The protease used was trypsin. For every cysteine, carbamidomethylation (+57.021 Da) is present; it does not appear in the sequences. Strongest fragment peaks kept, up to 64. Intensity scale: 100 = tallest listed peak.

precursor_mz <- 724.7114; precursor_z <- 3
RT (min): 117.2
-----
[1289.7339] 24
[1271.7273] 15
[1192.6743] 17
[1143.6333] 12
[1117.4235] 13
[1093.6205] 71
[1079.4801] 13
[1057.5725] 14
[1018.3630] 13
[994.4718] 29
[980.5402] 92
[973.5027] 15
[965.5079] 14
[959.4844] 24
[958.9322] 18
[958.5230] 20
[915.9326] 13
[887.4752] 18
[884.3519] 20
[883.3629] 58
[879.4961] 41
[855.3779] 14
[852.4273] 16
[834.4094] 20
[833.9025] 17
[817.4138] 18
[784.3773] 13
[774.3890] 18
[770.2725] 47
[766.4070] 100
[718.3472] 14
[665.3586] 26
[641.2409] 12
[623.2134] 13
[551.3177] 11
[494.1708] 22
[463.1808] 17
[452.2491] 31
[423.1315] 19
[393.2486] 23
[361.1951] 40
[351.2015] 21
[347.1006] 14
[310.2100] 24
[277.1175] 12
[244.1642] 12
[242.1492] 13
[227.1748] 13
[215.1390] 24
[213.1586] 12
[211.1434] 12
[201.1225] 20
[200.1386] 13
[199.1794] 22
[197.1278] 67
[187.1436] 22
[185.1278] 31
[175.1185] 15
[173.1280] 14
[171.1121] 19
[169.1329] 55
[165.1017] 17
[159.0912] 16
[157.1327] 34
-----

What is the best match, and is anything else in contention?
#1 FCDAFEIPVLTLTNVTGFK (strong, 90%)

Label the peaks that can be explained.
766.4070 is y7 | 980.5402 is y9 | 1093.6205 is y10 | 197.1278 is int PV | 883.3629 is b7 | 169.1329 is int PV-CO | 770.2725 is b6 | 879.4961 is y8 | 452.2491 is y4 | 665.3586 is y6 | 310.2100 is int IPV | 215.1390 is int LT | 1289.7339 is y12 | 494.1708 is b4 | 187.1436 is int LT-CO | 351.2015 is y3 | 201.1225 is int VT | 423.1315 is b3 | 463.1808 is int DAFE | 1271.7273 is y12-H2O | 173.1280 is int VT-CO | 347.1006 is int CDA | 1079.4801 is b9 | 641.2409 is b5 | 277.1175 is int FE | 211.1434 is int IP | 213.1586 is int VL | 551.3177 is y5

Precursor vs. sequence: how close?
Compared with the calculated m/z (724.7064), the error amounts to +6.9 ppm.